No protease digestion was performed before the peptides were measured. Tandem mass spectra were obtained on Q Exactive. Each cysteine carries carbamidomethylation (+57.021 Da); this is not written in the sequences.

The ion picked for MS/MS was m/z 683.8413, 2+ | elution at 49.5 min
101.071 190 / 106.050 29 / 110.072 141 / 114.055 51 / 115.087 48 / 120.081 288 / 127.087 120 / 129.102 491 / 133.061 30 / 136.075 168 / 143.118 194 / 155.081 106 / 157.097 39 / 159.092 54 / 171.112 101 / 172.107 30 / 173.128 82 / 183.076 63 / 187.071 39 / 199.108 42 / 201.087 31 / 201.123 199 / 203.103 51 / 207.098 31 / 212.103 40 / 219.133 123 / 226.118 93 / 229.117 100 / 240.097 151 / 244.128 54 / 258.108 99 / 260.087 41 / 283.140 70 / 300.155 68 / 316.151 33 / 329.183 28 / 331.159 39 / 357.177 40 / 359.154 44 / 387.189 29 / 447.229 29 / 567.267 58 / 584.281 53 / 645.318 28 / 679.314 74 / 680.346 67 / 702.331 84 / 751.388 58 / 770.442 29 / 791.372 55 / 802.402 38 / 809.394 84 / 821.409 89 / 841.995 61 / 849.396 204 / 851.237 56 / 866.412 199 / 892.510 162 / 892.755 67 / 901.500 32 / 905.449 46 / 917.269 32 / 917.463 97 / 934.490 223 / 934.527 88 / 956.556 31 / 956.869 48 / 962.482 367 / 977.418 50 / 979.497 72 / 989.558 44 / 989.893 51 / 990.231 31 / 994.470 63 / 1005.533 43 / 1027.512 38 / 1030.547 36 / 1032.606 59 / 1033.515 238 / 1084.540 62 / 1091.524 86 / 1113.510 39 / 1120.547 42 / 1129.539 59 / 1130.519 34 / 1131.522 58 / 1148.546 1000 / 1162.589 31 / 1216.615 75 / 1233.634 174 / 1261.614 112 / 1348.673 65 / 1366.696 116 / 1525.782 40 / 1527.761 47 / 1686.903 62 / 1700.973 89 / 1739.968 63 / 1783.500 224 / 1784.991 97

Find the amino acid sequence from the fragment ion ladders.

The 2+ precursor at m/z 683.8413 corresponds to a neutral mass of 1365.668 Da.

For the y series, read from the C-terminus and start from water plus a proton (19.018):
y1 106.050: +87.032 = S
y2 219.133: +113.083 = L/I
y ion 802.402: +583.269 = an unread stretch
y ion 1027.512: +225.110 = a mass that would fit P + Q
y ion 1084.540: +57.028 = G
MH+ minus the last y ion: 282.14 = an unread stretch

b series (read from the N-terminus; start 1.007, a proton):
b2 155.081: +154.074 = a mass that would fit G + P
b3 283.140: +128.059 = Q
b ion 702.331: +419.191 = an unread stretch
b ion 849.396: +147.065 = F
b ion 962.482: +113.086 = L/I
b ion 1033.515: +71.033 = A
b ion 1148.546: +115.031 = D
b ion 1261.614: +113.068 = L/I
Remaining mass between the last b ion and MH+ - H2O: 87.05 = S

Across the two ladders, b 702.331 to the complement of y 802.402: 137.05 = H

From these steps alone: [gap 154.074]QG[gap 225.110]HFLADLS. L is written for L/I.

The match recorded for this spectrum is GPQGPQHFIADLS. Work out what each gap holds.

Gap 154.074 -> GP (154.074)
Gap 225.110 -> PQ (225.111)
Calculated mass 1365.668 Da; observed 1365.668 Da.

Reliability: firm
Assigned peaks: Imm-Q at 101.071 | y1 at 106.050 | Imm-H at 110.072 | Imm-F at 120.081 | a2 at 127.087 | b2 at 155.081 | y2-H2O at 201.123 | y2 at 219.133 | b3 at 283.140 | int(IAD) at 300.155 | y3-H2O at 316.151 | y4-H2O at 387.189 | b7 at 702.331 | y7 at 802.402 | b8 at 849.396 | a9 at 934.490 | b9 at 962.482 | y9 at 1027.512 | b10 at 1033.515 | y10 at 1084.540 | a11 at 1120.547 | b11-NH3 at 1131.522 | b11 at 1148.546 | a12 at 1233.634 | b12 at 1261.614